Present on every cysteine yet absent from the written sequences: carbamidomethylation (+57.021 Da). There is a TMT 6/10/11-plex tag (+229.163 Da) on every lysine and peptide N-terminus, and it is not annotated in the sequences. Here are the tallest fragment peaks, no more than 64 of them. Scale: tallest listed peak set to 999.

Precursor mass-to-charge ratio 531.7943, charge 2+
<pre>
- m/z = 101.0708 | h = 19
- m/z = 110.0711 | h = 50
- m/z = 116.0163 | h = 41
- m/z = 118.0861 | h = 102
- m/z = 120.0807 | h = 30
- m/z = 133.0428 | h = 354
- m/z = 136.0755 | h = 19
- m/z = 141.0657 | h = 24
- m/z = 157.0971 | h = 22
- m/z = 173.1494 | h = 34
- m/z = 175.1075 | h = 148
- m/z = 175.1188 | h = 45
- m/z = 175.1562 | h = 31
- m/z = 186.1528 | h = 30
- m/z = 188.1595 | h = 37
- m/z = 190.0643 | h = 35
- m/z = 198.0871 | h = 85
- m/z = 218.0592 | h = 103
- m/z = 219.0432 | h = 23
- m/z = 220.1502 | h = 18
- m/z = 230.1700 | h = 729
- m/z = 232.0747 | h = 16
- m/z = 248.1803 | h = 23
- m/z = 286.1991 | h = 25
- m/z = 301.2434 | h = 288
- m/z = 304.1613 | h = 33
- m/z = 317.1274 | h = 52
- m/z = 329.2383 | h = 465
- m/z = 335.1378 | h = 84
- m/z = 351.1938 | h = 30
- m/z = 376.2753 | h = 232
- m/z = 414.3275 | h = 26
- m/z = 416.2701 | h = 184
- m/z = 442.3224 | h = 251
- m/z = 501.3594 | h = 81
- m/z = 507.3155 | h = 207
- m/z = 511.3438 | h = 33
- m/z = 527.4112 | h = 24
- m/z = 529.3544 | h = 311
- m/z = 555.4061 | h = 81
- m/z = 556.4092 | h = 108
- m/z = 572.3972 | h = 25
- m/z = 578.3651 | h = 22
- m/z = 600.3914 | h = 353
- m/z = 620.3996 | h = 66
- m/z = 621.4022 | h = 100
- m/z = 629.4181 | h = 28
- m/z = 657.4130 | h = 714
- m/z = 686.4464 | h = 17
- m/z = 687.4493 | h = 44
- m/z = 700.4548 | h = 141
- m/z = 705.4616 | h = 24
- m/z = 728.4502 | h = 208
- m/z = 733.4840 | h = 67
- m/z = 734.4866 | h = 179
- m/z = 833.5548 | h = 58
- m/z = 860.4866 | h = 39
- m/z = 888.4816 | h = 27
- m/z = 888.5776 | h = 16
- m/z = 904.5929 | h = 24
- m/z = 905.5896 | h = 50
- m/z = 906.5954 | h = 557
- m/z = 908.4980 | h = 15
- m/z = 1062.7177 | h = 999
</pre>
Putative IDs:
1) VSLAGACGV, 0.99
Modified residues: only the fixed ones | Molecular formula: C42[13C]4H80N11[15N]O14S | Calculated mass: 1061.5742 Da | Precursor error: -0.2 ppm | Explained intensity: 53% | Backbone bonds with an ion: 8 of 8 | Protein match: Keratin, type II cytoskeletal 5 (KRT5, P13647) | Location: 49-57
Fragment assignments:
<pre>
- m/z = 101.0708 | h = 19 | id = unknown
- m/z = 110.0711 | h = 50 | id = unknown
- m/z = 116.0163 | h = 41 | id = unknown
- m/z = 118.0861 | h = 102 | id = y1
- m/z = 120.0807 | h = 30 | id = unknown
- m/z = 133.0428 | h = 354 | id = C(cam) immonium
- m/z = 136.0755 | h = 19 | id = unknown
- m/z = 141.0657 | h = 24 | id = unknown
- m/z = 157.0971 | h = 22 | id = y2-H2O
- m/z = 173.1494 | h = 34 | id = unknown
- m/z = 175.1075 | h = 148 | id = y2
- m/z = 175.1188 | h = 45 | id = unknown
- m/z = 175.1562 | h = 31 | id = unknown
- m/z = 186.1528 | h = 30 | id = unknown
- m/z = 188.1595 | h = 37 | id = unknown
- m/z = 190.0643 | h = 35 | id = unknown
- m/z = 198.0871 | h = 85 | id = unknown
- m/z = 218.0592 | h = 103 | id = unknown
- m/z = 219.0432 | h = 23 | id = unknown
- m/z = 220.1502 | h = 18 | id = unknown
- m/z = 230.1700 | h = 729 | id = cleaved tag
- m/z = 232.0747 | h = 16 | id = unknown
- m/z = 248.1803 | h = 23 | id = unknown
- m/z = 286.1991 | h = 25 | id = unknown
- m/z = 301.2434 | h = 288 | id = a1
- m/z = 304.1613 | h = 33 | id = unknown
- m/z = 317.1274 | h = 52 | id = y3-H2O
- m/z = 329.2383 | h = 465 | id = b1
- m/z = 335.1378 | h = 84 | id = y3
- m/z = 351.1938 | h = 30 | id = unknown
- m/z = 376.2753 | h = 232 | id = unknown
- m/z = 414.3275 | h = 26 | id = unknown
- m/z = 416.2701 | h = 184 | id = b2
- m/z = 442.3224 | h = 251 | id = unknown
- m/z = 501.3594 | h = 81 | id = a3
- m/z = 507.3155 | h = 207 | id = unknown
- m/z = 511.3438 | h = 33 | id = b3-H2O
- m/z = 527.4112 | h = 24 | id = unknown
- m/z = 529.3544 | h = 311 | id = b3
- m/z = 555.4061 | h = 81 | id = unknown
- m/z = 556.4092 | h = 108 | id = unknown
- m/z = 572.3972 | h = 25 | id = a4
- m/z = 578.3651 | h = 22 | id = unknown
- m/z = 600.3914 | h = 353 | id = b4
- m/z = 620.3996 | h = 66 | id = unknown
- m/z = 621.4022 | h = 100 | id = unknown
- m/z = 629.4181 | h = 28 | id = a5
- m/z = 657.4130 | h = 714 | id = b5
- m/z = 686.4464 | h = 17 | id = unknown
- m/z = 687.4493 | h = 44 | id = unknown
- m/z = 700.4548 | h = 141 | id = a6
- m/z = 705.4616 | h = 24 | id = unknown
- m/z = 728.4502 | h = 208 | id = b6
- m/z = 733.4840 | h = 67 | id = unknown
- m/z = 734.4866 | h = 179 | id = unknown
- m/z = 833.5548 | h = 58 | id = unknown
- m/z = 860.4866 | h = 39 | id = a7
- m/z = 888.4816 | h = 27 | id = b7
- m/z = 888.5776 | h = 16 | id = unknown
- m/z = 904.5929 | h = 24 | id = unknown
- m/z = 905.5896 | h = 50 | id = unknown
- m/z = 906.5954 | h = 557 | id = unknown
- m/z = 908.4980 | h = 15 | id = unknown
- m/z = 1062.7177 | h = 999 | id = unknown
</pre>

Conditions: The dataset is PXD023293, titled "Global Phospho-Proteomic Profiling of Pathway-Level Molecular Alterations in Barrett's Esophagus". Source species: Homo sapiens. Experimental condition: material: esophageal biopsy; multiplexed: Barrett's esophagus, paired adjacent normal and non-Barrett's control biopsies. Digestion: trypsin. Instrument: Q Exactive HF-X. Note that fragments of known charge are reported as if singly charged.